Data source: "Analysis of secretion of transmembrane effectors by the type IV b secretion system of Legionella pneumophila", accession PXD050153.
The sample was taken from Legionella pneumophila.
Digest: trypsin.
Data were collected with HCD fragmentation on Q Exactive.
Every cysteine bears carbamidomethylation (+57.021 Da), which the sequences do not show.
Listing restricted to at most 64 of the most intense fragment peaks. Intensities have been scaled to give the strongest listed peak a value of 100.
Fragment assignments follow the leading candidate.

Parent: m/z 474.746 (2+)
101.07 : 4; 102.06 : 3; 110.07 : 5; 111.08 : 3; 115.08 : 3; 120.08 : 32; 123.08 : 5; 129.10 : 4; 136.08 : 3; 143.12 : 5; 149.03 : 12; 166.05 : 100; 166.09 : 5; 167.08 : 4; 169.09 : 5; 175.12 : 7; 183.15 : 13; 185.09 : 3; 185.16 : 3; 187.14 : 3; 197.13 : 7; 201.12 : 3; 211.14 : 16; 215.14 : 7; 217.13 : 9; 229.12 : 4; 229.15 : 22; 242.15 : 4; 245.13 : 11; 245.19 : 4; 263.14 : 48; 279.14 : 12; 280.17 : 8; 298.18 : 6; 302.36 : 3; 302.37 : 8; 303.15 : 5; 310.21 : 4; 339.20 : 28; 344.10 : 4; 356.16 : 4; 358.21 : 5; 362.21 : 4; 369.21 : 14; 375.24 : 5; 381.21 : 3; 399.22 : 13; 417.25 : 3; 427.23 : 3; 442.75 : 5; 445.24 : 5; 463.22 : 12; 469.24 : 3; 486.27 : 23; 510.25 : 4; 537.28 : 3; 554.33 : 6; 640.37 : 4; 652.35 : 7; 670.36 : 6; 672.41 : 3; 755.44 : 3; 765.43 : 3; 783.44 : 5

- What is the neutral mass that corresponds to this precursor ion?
  The value is 947.477 Da, the product of (m/z − 1.00728) and 2.

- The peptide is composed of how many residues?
  8 residues.

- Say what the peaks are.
  y1 166.05 | y2 279.14 | y4 463.22 | b2 245.13 | b3 358.21 | b4 486.27 | b6 670.36 | b7 783.44 | y1-64 102.06 | y2-64 215.14 | y4-64 399.22 | y6-64 640.37 | b4-17 469.24 | b6-18 652.35 | b7-18 765.43 | a2 217.13 | a7 755.44 | precursor-64(2+) 442.75 | internal PSL-18 280.17 | internal PSL 298.18 | internal PLQ 339.20 | imm. Q 101.07 | imm. F 120.08

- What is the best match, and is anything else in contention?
  FPLQPSLM[+15.9949] [0.98]

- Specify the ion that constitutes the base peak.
  Ion: y1. m/z: 166.05. Corresponds to the last residue (M), charge 1+.

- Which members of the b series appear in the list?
  b2, b3, b4, b6 and b7.

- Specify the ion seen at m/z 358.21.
  The identity of the m/z 358.21 peak is b3: the first 3 residues (FPL), charge 1+.